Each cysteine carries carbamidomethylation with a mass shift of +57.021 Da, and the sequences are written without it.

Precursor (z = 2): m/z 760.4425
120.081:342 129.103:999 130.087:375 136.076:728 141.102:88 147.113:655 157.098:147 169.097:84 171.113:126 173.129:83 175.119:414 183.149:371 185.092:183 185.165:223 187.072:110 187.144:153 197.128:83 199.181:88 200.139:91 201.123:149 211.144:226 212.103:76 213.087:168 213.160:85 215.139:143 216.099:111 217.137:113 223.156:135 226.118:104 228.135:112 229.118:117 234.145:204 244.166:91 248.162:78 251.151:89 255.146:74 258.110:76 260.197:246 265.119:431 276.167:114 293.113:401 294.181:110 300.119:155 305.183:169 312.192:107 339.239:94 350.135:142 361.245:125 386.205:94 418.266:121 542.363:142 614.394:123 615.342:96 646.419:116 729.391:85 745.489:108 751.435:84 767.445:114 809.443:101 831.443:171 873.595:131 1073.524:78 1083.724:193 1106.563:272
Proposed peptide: YEGSPIKVTLATLK (99%)
Mods: none
Monoisotopic mass: 1518.8657 Da
Mass error: +3.1 ppm
Intensity explained: 43%
From protein: Nucleophosmin (NPM1, P06748)
Residues: 67-80
Taxon: Homo sapiens
Order not fixed by the main ion series: Y1-E2, P5-K7, T9-A11
Peak annotations: {"y1-H2O": 129.103, "y1-NH3": 130.087, "imm(Y)": 136.076, "y1": 147.113, "y2": 260.197, "a2": 265.119, "b2": 293.113, "int(PIK)": 339.239, "b3": 350.135, "y3": 361.245, "y10(2+)": 542.363, "y12(2+)": 614.394, "y6": 646.419, "y7": 745.489, "parent-H2O(2+)": 751.435, "y10": 1083.724}

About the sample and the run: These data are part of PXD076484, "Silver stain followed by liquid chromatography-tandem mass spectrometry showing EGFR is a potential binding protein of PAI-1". This one is from Homo sapiens. enzyme=trypsin. Instrument: Q Exactive Plus (fragmentation by HCD).